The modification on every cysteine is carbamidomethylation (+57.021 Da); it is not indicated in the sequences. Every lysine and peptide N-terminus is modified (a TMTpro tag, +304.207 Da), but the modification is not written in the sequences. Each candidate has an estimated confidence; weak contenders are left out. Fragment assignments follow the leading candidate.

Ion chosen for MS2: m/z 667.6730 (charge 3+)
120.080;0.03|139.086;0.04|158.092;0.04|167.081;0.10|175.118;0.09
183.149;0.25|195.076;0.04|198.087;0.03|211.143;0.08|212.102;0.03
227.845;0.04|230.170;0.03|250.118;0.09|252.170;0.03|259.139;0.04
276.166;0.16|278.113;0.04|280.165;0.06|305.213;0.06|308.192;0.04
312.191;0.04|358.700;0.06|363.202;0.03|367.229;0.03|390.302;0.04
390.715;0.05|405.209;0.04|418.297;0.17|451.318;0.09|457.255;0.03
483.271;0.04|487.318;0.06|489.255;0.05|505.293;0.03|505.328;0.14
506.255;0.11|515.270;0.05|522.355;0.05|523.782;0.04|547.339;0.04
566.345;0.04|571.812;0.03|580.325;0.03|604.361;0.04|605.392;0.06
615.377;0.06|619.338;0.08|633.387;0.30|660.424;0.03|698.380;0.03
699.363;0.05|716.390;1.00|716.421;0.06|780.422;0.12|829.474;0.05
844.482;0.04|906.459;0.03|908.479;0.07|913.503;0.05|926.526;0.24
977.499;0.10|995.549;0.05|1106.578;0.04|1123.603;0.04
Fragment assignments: 175.118 -> y1 +R, 276.166 -> y2 +T, 405.209 -> y3 +E, 506.255 -> y4 +T, 619.338 -> y5 +L, 716.390 -> y6 +P, 358.700 -> y6^2, 829.474 -> y7 +I, 926.526 -> y8 +P, 418.297 -> b1 +L, 505.328 -> b2 +S, 633.387 -> b3 +Q, 780.422 -> b4 +M[Oxidation], 908.479 -> b5 +Q, 158.092 -> y1-NH3, 259.139 -> y2-NH3, 698.380 -> y6-H2O, 699.363 -> y6-NH3, 995.549 -> y9-H3PO4, 1123.603 -> y10-H3PO4, 487.318 -> b2-H2O, 615.377 -> b3-H2O, 716.421 -> b4-CH4SO, 844.482 -> b5-CH4SO, 977.499 -> b6-H3PO4, 390.302 -> a1, 605.392 -> a3, 183.149 -> int(PI-CO), 211.143 -> int(PI), 312.191 -> int(PLT), 305.213 -> cleaved tag
Ranked matches:
#1 LSQM[Oxidation]QS[Phospho]PIPLTETR: 0.99
Modified residues: oxidation on M4 and phosphorylation on S6 | Calculated mass: 1999.9974 Da | Mass error: -0.1 ppm | Bond coverage: 13 of 13 | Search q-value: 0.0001 | Source protein: Cytoplasmic tRNA 2-thiolation protein 2 (CTU2, Q2VPK5) | Location: 414-427 | Protein's organism: Homo sapiens | Observed mass: 1999.997 Da | Order taken from the database: none

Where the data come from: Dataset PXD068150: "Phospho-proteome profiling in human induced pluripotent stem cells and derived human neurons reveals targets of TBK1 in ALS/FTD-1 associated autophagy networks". In terms of species, the sample is from Homo sapiens. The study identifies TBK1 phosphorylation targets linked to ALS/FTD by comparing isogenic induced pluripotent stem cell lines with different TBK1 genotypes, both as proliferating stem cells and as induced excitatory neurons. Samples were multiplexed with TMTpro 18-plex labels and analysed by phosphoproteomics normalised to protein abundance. Proteolysis was carried out with trypsin. MS/MS fragmentation: HCD.